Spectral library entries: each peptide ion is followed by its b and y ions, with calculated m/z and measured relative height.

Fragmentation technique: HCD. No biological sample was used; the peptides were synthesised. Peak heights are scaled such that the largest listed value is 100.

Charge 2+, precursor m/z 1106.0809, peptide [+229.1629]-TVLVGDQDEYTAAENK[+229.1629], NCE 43
* 331.218:87 = b1
* 376.276:23 = y1
* 430.286:100 = b2
* 490.319:26 = y2
* 543.370:79 = b3
* 619.361:13 = y3
* 642.439:22 = b4
* 690.398:13 = y4
* 699.460:6 = b5
* 761.435:10 = y5
* 814.487:17 = b6
* 862.483:7 = y6
* 942.546:2 = b7
* 1025.547:4 = y7
* 1057.573:7 = b8
* 1154.589:3 = y8
* 1186.615:5 = b9
* 1349.679:1 = b10
* 1569.723:1 = y12

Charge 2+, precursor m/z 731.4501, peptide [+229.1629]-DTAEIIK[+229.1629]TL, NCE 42
* 345.197:44 = b1
* 446.245:22 = b2
* 517.282:23 = b3
* 590.407:26 = y3
* 615.379:12 = b7(2+)
* 646.325:100 = b4
* 665.903:3 = b8(2+)
* 703.492:16 = y4
* 759.409:46 = b5
* 816.576:6 = y5
* 872.493:18 = b6
* 945.618:3 = y6
* 1016.655:3 = y7
* 1117.703:3 = y8

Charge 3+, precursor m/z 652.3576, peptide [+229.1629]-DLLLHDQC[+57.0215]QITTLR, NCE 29
* 175.119:19 = y1
* 288.203:4 = y2
* 345.197:5 = b1
* 389.251:9 = y3
* 411.258:40 = b5(2+)
* 446.239:2 = y7(2+)
* 458.281:10 = b2
* 468.771:83 = b6(2+)
* 490.298:26 = y4
* 510.269:2 = y8(2+)
* 532.801:55 = b7(2+)
* 567.782:1 = y9(2+)
* 571.365:43 = b3
* 603.382:25 = y5
* 612.816:27 = b8(2+)
* 636.312:58 = y10(2+)
* 676.845:47 = b9(2+)
* 684.449:100 = b4
* 692.854:5 = y11(2+)
* 731.441:29 = y6
* 733.387:24 = b10(2+)
* 749.396:2 = y12(2+)
* 783.911:5 = b11(2+)
* 805.938:7 = y13(2+)
* 821.508:11 = b5
* 834.435:2 = b12(2+)
* 890.977:2 = b13(2+)
* 891.472:44 = y7
* 936.535:9 = b6
* 1019.530:40 = y8
* 1064.594:2 = b7
* 1134.557:63 = y9
* 1271.616:7 = y10

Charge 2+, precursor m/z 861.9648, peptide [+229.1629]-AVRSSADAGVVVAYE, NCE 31
* 148.060:3 = y1
* 311.124:19 = y2
* 382.161:3 = y3
* 458.756:19 = b7(2+)
* 481.229:2 = y4
* 494.275:1 = b8(2+)
* 522.785:6 = b9(2+)
* 572.320:43 = b10(2+)
* 621.854:100 = b11(2+)
* 671.388:84 = b12(2+)
* 706.907:80 = b13(2+)
* 788.438:12 = b14(2+)
* 916.505:7 = b7
* 987.542:1 = b8
* 1044.564:2 = b9
* 1143.632:8 = b10
* 1242.700:8 = b11
* 1341.769:4 = b12
* 1412.806:4 = b13

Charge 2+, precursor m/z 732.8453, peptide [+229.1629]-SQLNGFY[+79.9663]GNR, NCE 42
* 175.119:80 = y1
* 289.162:11 = y2
* 317.202:69 = b1
* 346.183:19 = y3
* 445.261:100 = b2
* 558.345:37 = b3
* 589.213:7 = y4
* 672.388:45 = b4
* 729.409:56 = b5
* 736.281:7 = y5
* 793.303:24 = y6
* 876.478:27 = b6
* 907.346:11 = y7
* 1020.430:8 = y8
* 1119.507:4 = b7
* 1176.529:4 = b8

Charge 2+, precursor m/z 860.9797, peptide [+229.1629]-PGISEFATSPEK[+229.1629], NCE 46
* 327.223:4 = b1
* 376.276:84 = y1
* 384.244:100 = b2
* 497.328:40 = b3
* 505.318:11 = y2
* 584.361:36 = b4
* 602.371:51 = y3
* 689.403:18 = y4
* 713.403:50 = b5
* 790.451:5 = y5
* 860.472:23 = b6
* 861.488:13 = y6
* 931.509:11 = b7
* 1032.556:2 = b8

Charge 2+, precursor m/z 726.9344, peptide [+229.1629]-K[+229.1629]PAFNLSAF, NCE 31
* 166.086:6 = y1
* 237.123:4 = y2
* 324.155:1 = y3
* 451.797:8 = b4(2+)
* 508.818:65 = b5(2+)
* 565.360:63 = b6(2+)
* 587.428:26 = b1
* 608.876:100 = b7(2+)
* 644.395:43 = b8(2+)
* 755.518:3 = b3
* 866.441:6 = y8
* 902.586:4 = b4
* 1016.629:9 = b5
* 1129.713:5 = b6
* 1216.745:2 = b7

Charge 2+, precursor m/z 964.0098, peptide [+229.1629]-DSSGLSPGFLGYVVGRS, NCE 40
* 262.151:6 = y2
* 319.172:22 = y3
* 345.197:100 = b1
* 418.241:17 = y4
* 432.229:37 = b2
* 517.309:13 = y5
* 519.261:36 = b3
* 576.283:86 = b4
* 680.373:7 = y6
* 689.367:84 = b5
* 737.394:23 = y7
* 748.399:23 = y15(2+)
* 776.399:98 = b6
* 850.478:12 = y8
* 873.452:2 = b7
* 911.488:10 = b16(2+)
* 930.473:30 = b8
* 997.547:6 = y9
* 1054.568:8 = y10
* 1077.541:25 = b9
* 1151.621:63 = y11
* 1190.625:8 = b10
* 1238.653:26 = y12
* 1247.647:17 = b11
* 1351.737:7 = y13
* 1408.758:11 = y14
* 1410.710:5 = b12
* 1495.790:16 = y15
* 1509.779:3 = b13
* 1582.822:27 = y16
* 1665.869:2 = b15

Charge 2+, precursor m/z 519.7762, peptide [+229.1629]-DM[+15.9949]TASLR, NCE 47
* 175.119:100 = y1
* 288.203:13 = y2
* 345.197:37 = b1
* 375.235:6 = y3
* 446.272:72 = y4
* 492.233:4 = b2
* 547.320:17 = y5
* 593.280:5 = b3
* 664.317:3 = b4
* 751.349:2 = b5

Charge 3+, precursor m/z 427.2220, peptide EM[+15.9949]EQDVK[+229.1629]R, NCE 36
* 175.119:37 = y1
* 266.692:9 = y2(2+)
* 277.085:2 = b2
* 316.226:62 = y3(2+)
* 373.740:35 = y4(2+)
* 437.769:41 = y5(2+)
* 502.290:100 = y6(2+)
* 575.808:3 = y7(2+)
* 746.472:1 = y4

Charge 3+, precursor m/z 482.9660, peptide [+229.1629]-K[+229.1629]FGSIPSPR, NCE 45
* 175.119:40 = y1
* 228.632:1 = y4(2+)
* 272.172:24 = y2
* 294.218:10 = b1(2+)
* 359.204:8 = y3
* 367.752:8 = b2(2+)
* 396.263:25 = b3(2+)
* 439.779:100 = b4(2+)
* 456.257:44 = y4
* 496.321:23 = b5(2+)
* 544.847:1 = b6(2+)
* 569.341:7 = y5
* 587.428:7 = b1
* 588.363:3 = b7(2+)
* 656.373:5 = y6
* 713.394:13 = y7
* 734.497:4 = b2
* 791.518:6 = b3
* 860.462:21 = y8
* 878.550:13 = b4
* 991.634:4 = b5